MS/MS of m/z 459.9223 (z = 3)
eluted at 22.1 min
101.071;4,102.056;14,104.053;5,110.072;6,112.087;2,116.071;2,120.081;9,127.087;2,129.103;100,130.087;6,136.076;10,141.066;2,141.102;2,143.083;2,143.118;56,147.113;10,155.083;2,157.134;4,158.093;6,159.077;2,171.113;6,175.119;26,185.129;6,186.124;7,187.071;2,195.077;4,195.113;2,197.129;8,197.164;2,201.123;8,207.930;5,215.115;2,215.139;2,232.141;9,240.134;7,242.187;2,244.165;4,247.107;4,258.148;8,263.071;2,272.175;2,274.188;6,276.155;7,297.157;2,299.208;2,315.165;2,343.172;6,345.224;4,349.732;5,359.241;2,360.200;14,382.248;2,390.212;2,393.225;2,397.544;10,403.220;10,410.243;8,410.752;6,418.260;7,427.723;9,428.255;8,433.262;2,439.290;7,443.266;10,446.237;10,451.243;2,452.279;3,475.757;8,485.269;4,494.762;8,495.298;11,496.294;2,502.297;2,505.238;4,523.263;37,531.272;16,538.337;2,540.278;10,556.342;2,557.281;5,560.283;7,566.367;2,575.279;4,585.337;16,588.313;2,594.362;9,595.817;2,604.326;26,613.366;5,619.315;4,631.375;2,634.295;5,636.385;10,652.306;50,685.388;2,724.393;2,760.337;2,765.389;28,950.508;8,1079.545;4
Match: GLKEGKIEYQGR
Probability correct: 0.50
Other possibilities: GLKEGKLEYQGR - 0.50
Peak annotations under the best match: 143.118 a2, 652.306 y5, 523.263 y4, 765.389 y6, 175.119 y1, 604.326 y10 2+, 531.272 y9-H2O 2+, 102.056 imm E, 360.200 y3, 540.278 y9 2+, 136.076 imm Y, 403.220 y10 3+, 232.141 y2, 950.508 y8, 475.757 y8 2+, 410.243 b4-H2O, 428.255 b4, 186.124 GK internal, 343.172 y3-NH3, 158.093 y1-NH3, 171.113 b2, 613.366 b6, 634.295 y5-H2O, 485.269 b5, 1079.545 y9, 101.071 imm Q, 242.187 LK internal, 187.071 EG internal, 299.208 b3, 315.165 KEG internal, 595.817 y10-NH3 2+, 112.087 imm R-NH3, 297.157 KEG-H2O internal, 141.102 b3-H2O 2+, 159.077 EG-CO internal, 215.115 y2-NH3

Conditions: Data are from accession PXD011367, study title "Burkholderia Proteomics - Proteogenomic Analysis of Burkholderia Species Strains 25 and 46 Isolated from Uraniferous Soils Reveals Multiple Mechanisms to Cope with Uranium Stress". The sample analysed here came from Burkholderia sp. H5.7(2011). Conditions of this sample: strain: SRS-46; genome: SAMN08567954; material: cells; treatment: untreated (no uranium); dose: 0 µM uranium; time: 1 day; medium: 4 M medium with 0.04% yeast extract. Digested with trypsin. Acquired on Q Exactive.